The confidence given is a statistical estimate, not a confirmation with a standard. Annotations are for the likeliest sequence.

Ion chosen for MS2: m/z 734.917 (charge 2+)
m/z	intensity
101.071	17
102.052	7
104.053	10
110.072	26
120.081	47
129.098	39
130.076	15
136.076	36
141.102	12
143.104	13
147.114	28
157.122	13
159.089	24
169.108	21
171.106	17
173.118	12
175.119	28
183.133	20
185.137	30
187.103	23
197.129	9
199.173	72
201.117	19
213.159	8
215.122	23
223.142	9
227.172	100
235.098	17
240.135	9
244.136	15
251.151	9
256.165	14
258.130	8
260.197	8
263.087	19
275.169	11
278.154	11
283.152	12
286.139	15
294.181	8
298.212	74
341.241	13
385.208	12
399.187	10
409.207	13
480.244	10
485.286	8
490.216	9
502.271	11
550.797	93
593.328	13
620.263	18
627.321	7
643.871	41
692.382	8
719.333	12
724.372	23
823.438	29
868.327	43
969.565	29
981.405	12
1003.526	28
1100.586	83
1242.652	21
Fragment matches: y1 +K (147.114) | y2 +M (278.154) | y6 (692.382) | y9 +PVD (1003.526) | y9++ (502.271) | y10 +P (1100.586) | y10++ (550.797) | y12 +AA (1242.652) | b2 +IL (227.172) | b3 +A (298.212) | internal AAP (240.135) | internal LAA (256.165) | internal VDA (286.139) | internal PPV (294.181) | internal PPVD (409.207) | internal PPVDA (480.244) | internal PPVDAL (593.328) | internal PVDALM (627.321) | immonium M (104.053)
Proposed sequence: ILAAPPVDALMVMK
Probability correct: 0.99
Molecular formula: C67H117N15O17S2 | Backbone bonds with an ion: 7 of 13 | Source protein: UDP-glucose ceramide glucosyltransferase-like 1 (UGGT1, A0A8V1A016) | Observed mass: 1467.819 Da | Residues the ladder does not order: P6-D8, A9-V12

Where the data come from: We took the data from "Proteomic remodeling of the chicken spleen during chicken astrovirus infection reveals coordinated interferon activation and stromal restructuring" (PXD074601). Sample from Gallus gallus. Sample conditions: strain: specific-pathogen-free White Leghorn; material: spleen; time: 4 days post-infection. Proteins were subjected to digestion with trypsin. Which instrument? Q Exactive.